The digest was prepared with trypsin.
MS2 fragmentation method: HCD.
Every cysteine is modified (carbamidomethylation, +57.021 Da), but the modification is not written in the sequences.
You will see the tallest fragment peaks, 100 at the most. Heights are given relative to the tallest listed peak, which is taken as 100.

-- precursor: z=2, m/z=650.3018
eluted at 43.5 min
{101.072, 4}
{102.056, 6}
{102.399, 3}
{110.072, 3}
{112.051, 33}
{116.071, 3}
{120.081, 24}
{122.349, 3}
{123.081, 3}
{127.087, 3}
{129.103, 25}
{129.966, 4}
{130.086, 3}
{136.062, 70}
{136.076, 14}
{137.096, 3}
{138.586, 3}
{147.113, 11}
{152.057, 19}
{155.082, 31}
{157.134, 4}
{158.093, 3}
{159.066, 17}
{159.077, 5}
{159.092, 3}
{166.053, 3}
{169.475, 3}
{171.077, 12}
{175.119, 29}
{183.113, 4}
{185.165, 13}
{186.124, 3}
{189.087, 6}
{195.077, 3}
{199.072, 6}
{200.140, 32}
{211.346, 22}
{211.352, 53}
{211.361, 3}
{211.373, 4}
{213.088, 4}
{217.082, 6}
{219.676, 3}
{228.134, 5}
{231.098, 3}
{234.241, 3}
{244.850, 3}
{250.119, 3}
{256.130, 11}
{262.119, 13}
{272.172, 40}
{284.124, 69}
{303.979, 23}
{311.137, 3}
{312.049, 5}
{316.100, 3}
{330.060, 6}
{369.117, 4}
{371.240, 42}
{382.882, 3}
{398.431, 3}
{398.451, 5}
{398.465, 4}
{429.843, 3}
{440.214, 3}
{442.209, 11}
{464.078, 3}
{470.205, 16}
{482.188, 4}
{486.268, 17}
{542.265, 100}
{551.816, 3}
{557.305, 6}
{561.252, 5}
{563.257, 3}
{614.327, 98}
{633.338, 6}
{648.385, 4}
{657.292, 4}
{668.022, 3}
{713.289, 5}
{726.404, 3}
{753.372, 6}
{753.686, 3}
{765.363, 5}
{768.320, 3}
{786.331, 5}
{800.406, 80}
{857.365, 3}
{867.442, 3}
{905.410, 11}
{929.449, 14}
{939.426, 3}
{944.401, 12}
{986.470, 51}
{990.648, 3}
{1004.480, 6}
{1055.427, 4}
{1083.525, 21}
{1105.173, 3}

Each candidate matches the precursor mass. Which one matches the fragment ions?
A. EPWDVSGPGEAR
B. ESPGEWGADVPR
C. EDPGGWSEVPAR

B. The number of matched b and y ions is 1 for A, 12 for B and 1 for C.

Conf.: 0.99
Annotated peaks:
102.056  a1
127.087  internal PG-CO
155.082  internal PG
158.093  y1-NH3
159.092  W immonium
175.119  y1
189.087  a2
199.072  b2-H2O
217.082  b2
272.172  y2
284.124  internal PGE
371.240  y3
470.205  internal PGEW
482.188  b5-H2O
486.268  y4
542.265  y10++
557.305  y5
614.327  y6
800.406  y7
929.449  y8
986.470  y9
1083.525  y10